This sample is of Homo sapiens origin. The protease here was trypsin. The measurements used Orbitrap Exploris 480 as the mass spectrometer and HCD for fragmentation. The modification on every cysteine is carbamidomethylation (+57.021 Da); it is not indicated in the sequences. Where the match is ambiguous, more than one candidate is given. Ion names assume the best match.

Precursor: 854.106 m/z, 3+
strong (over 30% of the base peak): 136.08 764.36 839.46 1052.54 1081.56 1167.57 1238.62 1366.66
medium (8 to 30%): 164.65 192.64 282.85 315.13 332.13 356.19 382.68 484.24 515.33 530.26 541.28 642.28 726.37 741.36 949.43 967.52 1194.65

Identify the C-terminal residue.
K, that is, lysine.

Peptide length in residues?
The peptide is 23 residues long.

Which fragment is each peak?
y5 = 642.28, y6 +V = 741.36, y9 +PTI = 1052.54, y10 +D = 1167.57, y11 +A = 1238.62, y12 +Q = 1366.66, b5 = 530.26, b7 +PV = 726.37, b8 +L = 839.46, b9 +Q = 967.52, b10 +N = 1081.56, b10++ = 541.28, b11 +I = 1194.65, internal-QAD = 315.13, internal-LQN = 356.19

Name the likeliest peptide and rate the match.
KASENPVLQNIQADPTIVCTSFK - near certain

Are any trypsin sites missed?
1 skipped, after K1.

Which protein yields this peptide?
Peptidylprolyl isomerase domain and WD repeat-containing protein 1 (PPWD1, Q96BP3), residues 422 to 444.